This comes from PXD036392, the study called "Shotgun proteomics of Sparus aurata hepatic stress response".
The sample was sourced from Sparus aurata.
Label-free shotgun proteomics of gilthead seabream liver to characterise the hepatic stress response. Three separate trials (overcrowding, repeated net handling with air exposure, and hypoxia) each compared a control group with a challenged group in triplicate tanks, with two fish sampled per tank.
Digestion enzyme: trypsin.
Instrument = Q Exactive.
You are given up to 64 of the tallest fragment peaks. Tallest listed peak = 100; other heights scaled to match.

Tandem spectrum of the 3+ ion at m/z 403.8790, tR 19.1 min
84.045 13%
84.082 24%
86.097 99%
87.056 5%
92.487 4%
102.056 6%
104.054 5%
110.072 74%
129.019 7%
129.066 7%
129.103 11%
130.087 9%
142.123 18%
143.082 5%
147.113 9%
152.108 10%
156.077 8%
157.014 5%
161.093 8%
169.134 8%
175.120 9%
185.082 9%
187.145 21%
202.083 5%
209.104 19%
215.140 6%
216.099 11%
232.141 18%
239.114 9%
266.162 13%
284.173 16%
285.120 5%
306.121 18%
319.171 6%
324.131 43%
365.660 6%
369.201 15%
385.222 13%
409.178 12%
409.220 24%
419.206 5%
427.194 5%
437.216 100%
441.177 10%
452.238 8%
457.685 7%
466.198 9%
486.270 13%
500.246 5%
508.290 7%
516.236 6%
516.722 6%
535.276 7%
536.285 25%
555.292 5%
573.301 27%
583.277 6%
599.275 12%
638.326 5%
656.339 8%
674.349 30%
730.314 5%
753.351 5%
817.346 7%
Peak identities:
147.11,y1
284.17,y2
385.22,y3
486.27,y4
573.30,y5
674.35,y6
209.10,b2
324.13,b3
437.22,b4
536.29,b5
319.17,b6++
129.10,y1-H2O
130.09,y1-NH3
266.16,y2-H2O
555.29,y5-H2O
656.34,y6-H2O
306.12,b3-H2O
419.21,b4-H2O
409.22,a4
508.29,a5
239.11,internal TH
427.19,internal STTH
84.08,K-NH3 immonium
86.10,L/I immonium
110.07,H immonium
Best hit: HADLVTSTTHK
Posterior probability: 99%
Mods: none
Formula: C51H84N16O18
Theoretical neutral mass: 1208.6149 Da
Error: +0.2 ppm
Matched intensity: 66%
Bonds covered: 9 of 10
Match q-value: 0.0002
Source protein: Serine hydroxymethyltransferase (SHMT2, A0A671VP96)
Location: 317-327
Order not shown by the fragments: H1-A2